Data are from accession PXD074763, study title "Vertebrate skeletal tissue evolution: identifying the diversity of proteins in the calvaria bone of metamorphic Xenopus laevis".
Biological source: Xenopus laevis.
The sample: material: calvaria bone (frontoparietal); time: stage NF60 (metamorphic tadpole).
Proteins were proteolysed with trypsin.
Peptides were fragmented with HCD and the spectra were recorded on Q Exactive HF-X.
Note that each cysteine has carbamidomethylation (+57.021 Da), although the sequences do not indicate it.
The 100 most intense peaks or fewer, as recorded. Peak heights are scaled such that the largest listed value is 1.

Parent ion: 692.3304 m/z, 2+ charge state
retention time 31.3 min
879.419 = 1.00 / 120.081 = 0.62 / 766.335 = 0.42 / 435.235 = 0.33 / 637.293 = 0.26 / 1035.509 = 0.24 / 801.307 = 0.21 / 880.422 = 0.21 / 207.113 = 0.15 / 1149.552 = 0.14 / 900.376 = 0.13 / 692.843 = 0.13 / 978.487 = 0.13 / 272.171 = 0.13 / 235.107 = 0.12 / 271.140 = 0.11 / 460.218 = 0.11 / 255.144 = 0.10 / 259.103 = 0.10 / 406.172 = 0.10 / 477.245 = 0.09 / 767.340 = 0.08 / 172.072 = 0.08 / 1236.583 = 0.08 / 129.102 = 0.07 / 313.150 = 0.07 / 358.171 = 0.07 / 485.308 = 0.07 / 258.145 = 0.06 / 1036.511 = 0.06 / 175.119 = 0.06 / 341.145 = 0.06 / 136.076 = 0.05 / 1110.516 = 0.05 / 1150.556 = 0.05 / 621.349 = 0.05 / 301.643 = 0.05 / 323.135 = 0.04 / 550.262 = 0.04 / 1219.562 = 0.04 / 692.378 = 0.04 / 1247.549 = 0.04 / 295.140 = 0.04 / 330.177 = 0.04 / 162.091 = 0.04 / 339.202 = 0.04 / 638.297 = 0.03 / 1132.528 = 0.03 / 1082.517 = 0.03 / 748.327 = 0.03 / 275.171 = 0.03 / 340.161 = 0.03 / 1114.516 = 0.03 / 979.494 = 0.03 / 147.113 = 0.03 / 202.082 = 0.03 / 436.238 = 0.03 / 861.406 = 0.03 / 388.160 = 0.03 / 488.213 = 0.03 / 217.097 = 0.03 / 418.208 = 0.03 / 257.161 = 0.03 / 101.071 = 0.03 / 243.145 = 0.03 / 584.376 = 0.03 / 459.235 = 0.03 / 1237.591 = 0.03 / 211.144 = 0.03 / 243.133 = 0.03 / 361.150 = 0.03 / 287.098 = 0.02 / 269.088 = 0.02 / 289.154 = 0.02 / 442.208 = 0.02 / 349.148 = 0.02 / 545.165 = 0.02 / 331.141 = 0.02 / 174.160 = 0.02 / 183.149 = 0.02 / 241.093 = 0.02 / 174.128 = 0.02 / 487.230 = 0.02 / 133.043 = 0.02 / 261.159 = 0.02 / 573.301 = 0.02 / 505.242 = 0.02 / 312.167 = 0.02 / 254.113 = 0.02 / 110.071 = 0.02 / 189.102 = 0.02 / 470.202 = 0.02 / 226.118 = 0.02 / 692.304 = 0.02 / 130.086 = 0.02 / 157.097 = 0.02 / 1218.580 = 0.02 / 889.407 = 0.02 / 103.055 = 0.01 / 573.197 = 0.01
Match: FSNGVLESDYPR
Probability: 99%
Theoretical neutral mass: 1382.6466 Da; Cleavages seen: 11 of 11; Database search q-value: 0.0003; Neutral mass: 1382.646 Da
Peak labels:
175.12  y1
272.17  y2
435.24  y3
550.26  y4
637.29  y5
766.34  y6
879.42  y7
978.49  y8
1035.51  y9
1149.55  y10
1236.58  y11
235.11  b2
349.15  b3
406.17  b4
505.24  b5
255.14  y2-17
418.21  y3-17
748.33  y6-18
861.41  y7-18
1132.53  y10-17
1218.58  y11-18
1219.56  y11-17
217.10  b2-18
331.14  b3-18
388.16  b4-18
487.23  b5-18
488.21  b5-17
207.11  a2
477.25  a5
129.10  int(GV-28)
157.10  int(GV)
172.07  int(NG)
202.08  int(SN)
241.09  int(SNG-18)
243.13  int(LE)
259.10  int(SNG)
271.14  int(NGV)
358.17  int(SNGV)
120.08  F immonium
136.08  Y immonium
436.24  y3+i
638.30  y5+i
767.34  y6+i
880.42  y7+i
979.49  y8+i
1036.51  y9+i
1150.56  y10+i
1237.59  y11+i